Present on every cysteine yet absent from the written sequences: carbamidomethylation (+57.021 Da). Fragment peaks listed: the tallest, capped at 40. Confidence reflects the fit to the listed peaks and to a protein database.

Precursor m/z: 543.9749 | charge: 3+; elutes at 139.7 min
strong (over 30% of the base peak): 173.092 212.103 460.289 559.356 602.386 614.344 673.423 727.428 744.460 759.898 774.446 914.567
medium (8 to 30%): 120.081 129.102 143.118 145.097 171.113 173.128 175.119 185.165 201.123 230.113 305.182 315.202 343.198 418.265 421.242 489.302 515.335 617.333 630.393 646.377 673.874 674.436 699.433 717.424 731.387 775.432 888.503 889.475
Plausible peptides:
  RVLMGGLEGSAVTAIR [99%]
Elemental formula: C69H124N22O21S; Monoisotopic mass: 1628.9032 Da; Precursor mass error: -0.2 ppm; Matched intensity: 27%; Backbone bonds with an ion: 8 of 15; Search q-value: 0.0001
Assignments:
* 120.081 = b2-NH3 2+
* 175.119 = y1
* 343.198 = internal AVTA
* 460.289 = y4
* 559.356 = y5
* 614.344 = b6
* 630.393 = y6
* 699.433 = a7
* 717.424 = y7
* 727.428 = b7
* 774.446 = y8

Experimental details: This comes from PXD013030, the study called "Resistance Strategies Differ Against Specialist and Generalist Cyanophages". Sample conditions: organism: Synechococcus; treatment: uninfected. The peptides come from proteins digested with trypsin. Which instrument and fragmentation? Q Exactive and HCD.